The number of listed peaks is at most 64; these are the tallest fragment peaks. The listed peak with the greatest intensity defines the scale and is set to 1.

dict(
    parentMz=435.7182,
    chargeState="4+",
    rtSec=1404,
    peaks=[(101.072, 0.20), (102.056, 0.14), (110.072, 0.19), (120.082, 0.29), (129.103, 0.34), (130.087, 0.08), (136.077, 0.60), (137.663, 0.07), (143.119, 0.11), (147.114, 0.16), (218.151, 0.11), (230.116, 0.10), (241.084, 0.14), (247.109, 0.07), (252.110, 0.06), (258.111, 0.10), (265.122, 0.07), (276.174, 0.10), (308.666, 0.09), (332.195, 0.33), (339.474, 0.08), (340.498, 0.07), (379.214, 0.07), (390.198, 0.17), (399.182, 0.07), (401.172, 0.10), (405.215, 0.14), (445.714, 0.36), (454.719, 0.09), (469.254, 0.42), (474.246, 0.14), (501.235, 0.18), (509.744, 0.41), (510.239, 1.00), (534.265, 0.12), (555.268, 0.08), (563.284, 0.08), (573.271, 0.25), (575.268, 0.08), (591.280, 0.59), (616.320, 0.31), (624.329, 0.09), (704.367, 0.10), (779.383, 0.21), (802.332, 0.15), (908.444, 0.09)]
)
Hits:
1. KFEEGLQEYFHNAK 0.99
PTMs: none | Monoisotopic mass: 1738.8315 Da | Precursor error: +7.0 ppm | Backbone bonds with an ion: 12 of 13 | Neutral mass: 1738.844 Da
Fragment ions: 101.072 imm(Q), 102.056 imm(E), 110.072 imm(H), 120.082 imm(F), 129.103 y1-H2O, 130.087 y1-NH3, 136.077 imm(Y), 147.114 y1, 218.151 y2, 230.116 internal QE-CO, 252.110 internal HN, 258.111 internal QE, 276.174 b2, 308.666 y5++, 332.195 y3, 390.198 y6++, 399.182 internal FHN, 405.215 b3, 445.714 y7-H2O++, 454.719 y7++, 469.254 y4, 509.744 y8-H2O++, 510.239 y8-NH3++, 534.265 b4, 563.284 a5, 573.271 b5-H2O, 591.280 b5, 616.320 y5, 704.367 b6, 779.383 y6

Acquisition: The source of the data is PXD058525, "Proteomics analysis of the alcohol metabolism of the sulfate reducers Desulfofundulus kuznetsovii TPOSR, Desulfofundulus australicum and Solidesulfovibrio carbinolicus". Peptides were generated by digestion with trypsin. Fragment spectra were generated by HCD and measured on Orbitrap Exploris 480.